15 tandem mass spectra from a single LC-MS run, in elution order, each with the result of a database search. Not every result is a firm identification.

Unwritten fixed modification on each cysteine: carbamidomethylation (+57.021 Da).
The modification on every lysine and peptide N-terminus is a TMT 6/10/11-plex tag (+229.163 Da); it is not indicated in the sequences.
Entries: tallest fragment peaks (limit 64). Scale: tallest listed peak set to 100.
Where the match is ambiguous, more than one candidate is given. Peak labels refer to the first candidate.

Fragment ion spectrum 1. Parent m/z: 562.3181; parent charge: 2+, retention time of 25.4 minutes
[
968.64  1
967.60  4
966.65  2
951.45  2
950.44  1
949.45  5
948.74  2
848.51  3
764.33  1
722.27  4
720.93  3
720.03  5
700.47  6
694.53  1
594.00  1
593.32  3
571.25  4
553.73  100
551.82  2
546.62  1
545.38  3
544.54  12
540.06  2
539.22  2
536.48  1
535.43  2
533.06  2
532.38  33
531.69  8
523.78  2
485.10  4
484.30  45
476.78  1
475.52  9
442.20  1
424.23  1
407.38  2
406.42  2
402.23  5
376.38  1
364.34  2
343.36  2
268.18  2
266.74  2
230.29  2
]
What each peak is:
y(3)	402.23
p-H2O²⁺	553.73
b(3)	571.25
b(4)	722.27
b(6)	949.45
b(6) M+1	950.44
Likeliest peptide: IVEEINR and a sodium ion in place of a proton (+21.982 Da), position not fixed by the fragments 0.90

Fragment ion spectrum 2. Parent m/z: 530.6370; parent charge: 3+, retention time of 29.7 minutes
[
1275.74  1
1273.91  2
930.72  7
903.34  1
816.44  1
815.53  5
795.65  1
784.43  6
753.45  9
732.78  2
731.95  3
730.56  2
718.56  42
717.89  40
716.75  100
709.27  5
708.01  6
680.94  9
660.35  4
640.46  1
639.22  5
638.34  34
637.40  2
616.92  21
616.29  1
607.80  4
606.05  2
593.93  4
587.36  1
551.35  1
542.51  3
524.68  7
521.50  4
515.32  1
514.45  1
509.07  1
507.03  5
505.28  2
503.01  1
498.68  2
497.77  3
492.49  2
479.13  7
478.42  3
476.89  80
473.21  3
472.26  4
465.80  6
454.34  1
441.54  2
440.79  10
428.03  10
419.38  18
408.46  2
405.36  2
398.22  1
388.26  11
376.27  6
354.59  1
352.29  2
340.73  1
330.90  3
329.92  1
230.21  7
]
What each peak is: none made
Likeliest peptide: no reliable match

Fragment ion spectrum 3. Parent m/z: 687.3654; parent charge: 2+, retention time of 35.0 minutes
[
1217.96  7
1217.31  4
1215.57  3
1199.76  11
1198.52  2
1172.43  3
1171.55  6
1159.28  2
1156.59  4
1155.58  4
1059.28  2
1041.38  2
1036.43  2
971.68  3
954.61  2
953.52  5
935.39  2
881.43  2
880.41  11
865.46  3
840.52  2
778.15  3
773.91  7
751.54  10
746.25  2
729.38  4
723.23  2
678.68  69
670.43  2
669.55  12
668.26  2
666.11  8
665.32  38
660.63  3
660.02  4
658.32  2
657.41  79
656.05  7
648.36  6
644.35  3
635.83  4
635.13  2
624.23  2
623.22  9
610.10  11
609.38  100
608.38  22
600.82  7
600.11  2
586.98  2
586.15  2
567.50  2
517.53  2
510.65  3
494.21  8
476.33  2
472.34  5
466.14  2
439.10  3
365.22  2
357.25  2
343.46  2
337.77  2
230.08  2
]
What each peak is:
b(2)	472.34
y(5)	623.22
y(5) M+1	624.23
p-H2O²⁺	678.68
b(4)	751.54
b(6)	935.39
b(8)	1199.76
Likeliest peptide: LEQEIATYR, carrying a sodium ion in place of a proton (+21.982 Da) at an undetermined site 0.75

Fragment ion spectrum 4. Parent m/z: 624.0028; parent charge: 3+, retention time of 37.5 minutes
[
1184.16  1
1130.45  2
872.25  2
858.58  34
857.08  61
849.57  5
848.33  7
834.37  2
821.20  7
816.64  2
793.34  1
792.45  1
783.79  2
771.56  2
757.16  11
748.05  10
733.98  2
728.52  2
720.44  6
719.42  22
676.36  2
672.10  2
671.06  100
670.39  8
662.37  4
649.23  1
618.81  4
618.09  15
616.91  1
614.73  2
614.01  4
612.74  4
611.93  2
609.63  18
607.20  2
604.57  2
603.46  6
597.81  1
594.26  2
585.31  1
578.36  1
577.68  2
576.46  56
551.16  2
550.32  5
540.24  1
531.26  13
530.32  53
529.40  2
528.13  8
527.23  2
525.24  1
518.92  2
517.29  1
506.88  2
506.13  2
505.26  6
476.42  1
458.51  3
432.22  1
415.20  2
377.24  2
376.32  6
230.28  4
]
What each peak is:
y(1)	376.32
y(1) M+1	377.24
b(2)	415.20
y(2)	505.26
y(2) M+1	506.13
y(7)²⁺	506.88
b(3)	530.32
b(3) M+1	531.26
y(8)²⁺	550.32
b(10)²⁺	576.46
y(11)²⁺	671.06
y(4)	719.42
y(4) M+1	720.44
b(13)²⁺	748.05
b(7)	858.58
Likeliest peptide: GQDLGASVGDTIEK plus a sodium ion in place of a proton (+21.982 Da), site not determined 0.90

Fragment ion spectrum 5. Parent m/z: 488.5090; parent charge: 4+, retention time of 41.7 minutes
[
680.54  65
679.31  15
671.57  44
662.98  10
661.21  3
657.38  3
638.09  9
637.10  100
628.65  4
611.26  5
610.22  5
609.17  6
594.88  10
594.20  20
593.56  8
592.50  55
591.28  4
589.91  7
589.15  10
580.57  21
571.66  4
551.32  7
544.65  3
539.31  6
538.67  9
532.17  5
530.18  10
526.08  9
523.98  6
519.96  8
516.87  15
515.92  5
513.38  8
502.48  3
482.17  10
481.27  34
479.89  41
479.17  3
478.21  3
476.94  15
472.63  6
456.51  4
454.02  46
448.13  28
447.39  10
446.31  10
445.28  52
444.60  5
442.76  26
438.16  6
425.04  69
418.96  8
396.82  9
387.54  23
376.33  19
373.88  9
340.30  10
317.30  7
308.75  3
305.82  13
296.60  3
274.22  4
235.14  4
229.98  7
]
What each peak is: none made
Likeliest peptide: not identified

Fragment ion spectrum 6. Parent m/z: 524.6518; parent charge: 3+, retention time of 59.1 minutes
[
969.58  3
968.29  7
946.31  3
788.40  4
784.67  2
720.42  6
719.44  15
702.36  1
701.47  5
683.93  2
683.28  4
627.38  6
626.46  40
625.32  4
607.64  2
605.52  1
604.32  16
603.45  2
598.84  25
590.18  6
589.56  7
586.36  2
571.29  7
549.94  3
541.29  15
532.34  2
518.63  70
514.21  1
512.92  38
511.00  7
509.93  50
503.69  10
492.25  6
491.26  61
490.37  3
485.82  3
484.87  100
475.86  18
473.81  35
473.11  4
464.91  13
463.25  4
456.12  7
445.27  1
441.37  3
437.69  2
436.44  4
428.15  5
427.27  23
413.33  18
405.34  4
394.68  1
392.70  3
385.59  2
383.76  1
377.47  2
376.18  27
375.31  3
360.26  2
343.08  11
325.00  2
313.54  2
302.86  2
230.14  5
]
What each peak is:
b(1)	343.08
y(1)	376.18
b(6)²⁺	392.70
b(7)²⁺	427.27
y(7)-H2O²⁺	464.91
y(7)²⁺	473.81
b(8)-H2O²⁺	475.86
b(8)²⁺	484.87
y(2)	491.26
y(2) M+1	492.25
p-H2O³⁺	518.63
b(9)²⁺	541.29
y(3)-H2O	586.36
b(10)²⁺	598.84
y(3)	604.32
y(3) M+1	605.52
b(4)	626.46
b(4) M+1	627.38
b(5)	683.28
y(4)	719.44
y(4) M+1	720.42
y(5)	788.40
y(7)	946.31
Likeliest peptide: IVAIGTS(-h2o)DLDK 0.80 / IVAIGT(-h2o)SDLDK 0.05

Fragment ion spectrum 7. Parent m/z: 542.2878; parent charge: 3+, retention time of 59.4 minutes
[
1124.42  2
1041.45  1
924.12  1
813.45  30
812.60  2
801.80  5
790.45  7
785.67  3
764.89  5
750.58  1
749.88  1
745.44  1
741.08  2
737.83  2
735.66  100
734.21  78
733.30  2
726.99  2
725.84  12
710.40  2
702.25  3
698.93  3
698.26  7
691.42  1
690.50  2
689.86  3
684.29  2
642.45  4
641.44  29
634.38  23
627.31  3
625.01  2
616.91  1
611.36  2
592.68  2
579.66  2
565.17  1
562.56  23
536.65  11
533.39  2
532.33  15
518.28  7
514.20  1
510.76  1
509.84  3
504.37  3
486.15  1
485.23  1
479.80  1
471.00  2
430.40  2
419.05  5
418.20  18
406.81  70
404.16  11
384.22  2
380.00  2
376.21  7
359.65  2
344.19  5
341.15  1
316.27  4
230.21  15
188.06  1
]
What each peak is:
a(1)	316.27
b(1)	344.19
y(1)	376.21
y(4)²⁺	406.81
b(7)²⁺	532.33
p-H2O³⁺	536.65
y(2)	562.56
y(7)²⁺	592.68
b(3)	627.31
y(8)²⁺	641.44
b(5)	813.45
Likeliest peptide: NPWGEVEWK with a sodium ion in place of a proton (+21.982 Da); the site is not settled 0.90

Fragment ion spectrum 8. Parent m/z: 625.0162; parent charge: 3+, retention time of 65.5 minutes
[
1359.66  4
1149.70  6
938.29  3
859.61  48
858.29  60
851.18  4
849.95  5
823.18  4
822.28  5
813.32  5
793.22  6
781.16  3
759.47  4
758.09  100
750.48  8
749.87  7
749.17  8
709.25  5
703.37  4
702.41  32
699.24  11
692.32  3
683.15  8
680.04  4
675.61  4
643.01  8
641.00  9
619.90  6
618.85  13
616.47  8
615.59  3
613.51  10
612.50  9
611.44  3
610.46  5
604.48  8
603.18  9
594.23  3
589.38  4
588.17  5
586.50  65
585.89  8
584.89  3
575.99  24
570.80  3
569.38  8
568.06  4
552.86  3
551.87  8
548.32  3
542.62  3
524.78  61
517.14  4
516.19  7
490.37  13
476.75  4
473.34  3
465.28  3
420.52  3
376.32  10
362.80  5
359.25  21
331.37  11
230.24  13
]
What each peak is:
a(1)	331.37
b(1)	359.25
y(1)	376.32
y(5)²⁺	420.52
y(2)	490.37
b(8)²⁺	586.50
y(8)²⁺	612.50
y(9)²⁺	641.00
b(9)²⁺	643.01
b(10)²⁺	692.32
y(4)	702.41
y(4) M+1	703.37
y(11)-H2O²⁺ or b(11)²⁺	749.17
y(11)²⁺	758.09
Likeliest peptide: EPHGWVVDLVNK with a sodium ion in place of a proton (+21.982 Da); the site is not settled 0.90

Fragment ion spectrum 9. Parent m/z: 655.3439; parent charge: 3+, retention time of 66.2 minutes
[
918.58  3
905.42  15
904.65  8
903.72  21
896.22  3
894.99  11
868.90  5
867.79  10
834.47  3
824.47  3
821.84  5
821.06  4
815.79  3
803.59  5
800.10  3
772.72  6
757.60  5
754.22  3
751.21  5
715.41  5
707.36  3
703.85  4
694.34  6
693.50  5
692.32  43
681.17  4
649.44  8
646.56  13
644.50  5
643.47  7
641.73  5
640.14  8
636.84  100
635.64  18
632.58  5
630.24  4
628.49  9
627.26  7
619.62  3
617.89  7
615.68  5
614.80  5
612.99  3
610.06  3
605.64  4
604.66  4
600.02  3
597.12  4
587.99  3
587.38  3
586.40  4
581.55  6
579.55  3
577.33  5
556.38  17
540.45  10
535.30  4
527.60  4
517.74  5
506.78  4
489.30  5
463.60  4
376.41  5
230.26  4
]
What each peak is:
y(1)	376.41
b(3)	577.33
b(10)²⁺	635.64
y(10)²⁺	636.84
b(4)	692.32
b(4) M+1	693.50
Likeliest peptide: SFIDVGLGTECASK + a sodium ion in place of a proton (+21.982 Da) (site open) 0.90

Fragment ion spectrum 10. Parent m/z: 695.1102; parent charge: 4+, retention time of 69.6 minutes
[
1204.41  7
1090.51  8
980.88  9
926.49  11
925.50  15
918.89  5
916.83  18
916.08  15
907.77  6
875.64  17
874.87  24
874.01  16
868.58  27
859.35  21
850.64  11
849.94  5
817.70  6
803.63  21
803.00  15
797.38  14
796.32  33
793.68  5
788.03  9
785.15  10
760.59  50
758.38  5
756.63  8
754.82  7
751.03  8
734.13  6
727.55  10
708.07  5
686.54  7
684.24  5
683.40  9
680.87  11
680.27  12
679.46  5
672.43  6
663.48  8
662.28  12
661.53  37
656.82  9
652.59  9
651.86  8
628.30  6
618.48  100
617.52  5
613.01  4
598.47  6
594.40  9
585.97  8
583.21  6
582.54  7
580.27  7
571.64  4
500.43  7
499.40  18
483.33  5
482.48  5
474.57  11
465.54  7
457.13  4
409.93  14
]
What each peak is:
y(7)²⁺	409.93
y(8)²⁺	474.57
y(4)	499.40
y(4) M+1	500.43
b(3)	598.47
y(13)²⁺	734.13
b(13)²⁺	756.63
b(14)²⁺	785.15
b(16)²⁺	916.08
b(17)²⁺	980.88
y(21)²⁺	1090.51
Likeliest peptide: VLRPPGGGSNFSLGFDEPAEQPVR plus a sodium ion in place of a proton (+21.982 Da), site not determined 0.40

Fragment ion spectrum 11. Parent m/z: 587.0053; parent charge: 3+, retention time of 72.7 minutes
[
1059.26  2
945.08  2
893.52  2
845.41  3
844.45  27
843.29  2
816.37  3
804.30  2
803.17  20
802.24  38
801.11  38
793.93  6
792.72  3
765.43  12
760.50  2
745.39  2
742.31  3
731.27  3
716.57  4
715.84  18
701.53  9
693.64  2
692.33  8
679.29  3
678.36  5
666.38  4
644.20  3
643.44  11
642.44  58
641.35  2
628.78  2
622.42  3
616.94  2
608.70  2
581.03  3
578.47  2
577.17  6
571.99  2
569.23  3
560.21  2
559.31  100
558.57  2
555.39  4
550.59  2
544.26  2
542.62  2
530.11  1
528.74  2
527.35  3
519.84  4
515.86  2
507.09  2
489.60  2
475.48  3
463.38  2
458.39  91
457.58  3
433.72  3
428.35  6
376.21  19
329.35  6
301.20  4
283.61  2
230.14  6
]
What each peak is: none made
Likeliest peptide: unknown

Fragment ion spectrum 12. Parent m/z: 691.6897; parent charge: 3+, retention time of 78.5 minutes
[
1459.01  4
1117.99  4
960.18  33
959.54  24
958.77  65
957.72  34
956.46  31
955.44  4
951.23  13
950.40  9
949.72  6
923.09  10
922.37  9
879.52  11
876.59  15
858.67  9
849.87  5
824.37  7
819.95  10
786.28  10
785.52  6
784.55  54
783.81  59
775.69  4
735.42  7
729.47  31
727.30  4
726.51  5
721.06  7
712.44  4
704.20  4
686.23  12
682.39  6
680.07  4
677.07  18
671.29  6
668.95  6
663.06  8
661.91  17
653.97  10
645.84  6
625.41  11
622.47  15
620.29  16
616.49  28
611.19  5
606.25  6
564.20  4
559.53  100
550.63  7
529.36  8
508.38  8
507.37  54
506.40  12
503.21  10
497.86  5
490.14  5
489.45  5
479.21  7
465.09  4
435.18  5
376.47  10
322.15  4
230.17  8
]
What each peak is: none made
Likeliest peptide: unidentified

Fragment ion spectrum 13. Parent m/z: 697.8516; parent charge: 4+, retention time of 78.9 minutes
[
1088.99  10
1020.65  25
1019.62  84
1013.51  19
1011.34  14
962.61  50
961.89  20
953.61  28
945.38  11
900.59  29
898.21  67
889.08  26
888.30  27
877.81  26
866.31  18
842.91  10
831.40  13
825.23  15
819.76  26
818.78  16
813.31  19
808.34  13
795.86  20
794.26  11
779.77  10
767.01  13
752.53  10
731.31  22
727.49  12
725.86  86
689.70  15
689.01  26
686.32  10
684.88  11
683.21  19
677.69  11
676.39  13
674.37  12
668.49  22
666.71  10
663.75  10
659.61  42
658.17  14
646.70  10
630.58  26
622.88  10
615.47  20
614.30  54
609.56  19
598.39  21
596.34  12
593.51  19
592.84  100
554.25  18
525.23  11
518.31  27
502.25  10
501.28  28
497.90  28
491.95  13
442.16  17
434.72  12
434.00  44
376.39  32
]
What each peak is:
b(5)²⁺	376.39
b(6)²⁺	434.00
b(7)²⁺	497.90
b(3)	501.28
b(3) M+1	502.25
y(4)	598.39
b(4)	614.30
b(4) M+1	615.47
y(18)³⁺	725.86
y(6)	813.31
y(15)²⁺	898.21
y(7)	900.59
y(16)²⁺	961.89
y(8)	1013.51
y(17)²⁺	1019.62
Likeliest peptide: AVTLHDQGTTQWADLSSQFYLR plus a sodium ion in place of a proton (+21.982 Da), site not determined 0.90

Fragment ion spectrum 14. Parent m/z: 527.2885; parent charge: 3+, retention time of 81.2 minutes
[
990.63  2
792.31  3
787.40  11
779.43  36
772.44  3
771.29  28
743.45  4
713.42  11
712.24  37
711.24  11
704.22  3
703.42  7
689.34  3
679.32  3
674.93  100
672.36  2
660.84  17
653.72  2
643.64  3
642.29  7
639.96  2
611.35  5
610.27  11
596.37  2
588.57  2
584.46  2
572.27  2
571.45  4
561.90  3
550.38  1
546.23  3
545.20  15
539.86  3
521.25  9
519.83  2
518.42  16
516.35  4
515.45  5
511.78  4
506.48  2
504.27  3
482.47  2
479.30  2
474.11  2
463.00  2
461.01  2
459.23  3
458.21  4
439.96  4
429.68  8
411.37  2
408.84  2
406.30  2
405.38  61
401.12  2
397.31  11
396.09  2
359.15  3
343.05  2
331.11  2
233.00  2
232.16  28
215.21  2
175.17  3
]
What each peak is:
y(1)	175.17
y(2)	232.16
b(1)	359.15
y(7)²⁺	405.38
b(2)	458.21
b(7)²⁺	518.42
p-H2O³⁺	521.25
y(5)	545.20
y(5) M+1	546.23
y(10)²⁺	561.90
b(3)	571.45
b(3) M+1	572.27
b(9)²⁺	610.27
b(4)	642.29
b(10)²⁺	674.93
b(11)²⁺	703.42
b(5)	771.29
b(5) M+1	772.44
y(7)-NH3	792.31
Likeliest peptide: EVLAELEALEGR, carrying a sodium ion in place of a proton (+21.982 Da) at an undetermined site 0.90

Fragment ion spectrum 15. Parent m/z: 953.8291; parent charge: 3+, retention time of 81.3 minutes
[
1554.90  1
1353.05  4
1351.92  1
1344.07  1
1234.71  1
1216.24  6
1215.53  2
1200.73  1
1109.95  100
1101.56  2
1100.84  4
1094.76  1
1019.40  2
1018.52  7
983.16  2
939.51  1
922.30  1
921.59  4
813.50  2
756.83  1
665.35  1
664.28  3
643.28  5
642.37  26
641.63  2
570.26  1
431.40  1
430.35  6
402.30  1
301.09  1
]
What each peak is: none made
Likeliest peptide: no peptide assigned

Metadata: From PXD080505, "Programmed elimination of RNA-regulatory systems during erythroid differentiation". Species listed for the study: Homo sapiens and Mus musculus. Sorted reticulocytes lysed in urea, reduced/alkylated, chloroform-methanol precipitated, Trypsin/LysC digested, TMT labeled, pooled, basic pH reversed-phase fractionated (12 fractions), nanoLC on Accucore C18, Orbitrap Lumos/Ascend with FAIMS in SPS-MS3 mode. Conditions of this sample: material: sorted blood reticulocytes; method: TMT multiplexed, SPS-MS3 with FAIMS; fraction: BPRP fraction 10. The enzyme used for digestion was trypsin. Ion dissociation was performed by CID. Expect fragment mass errors of up to 0.5 m/z.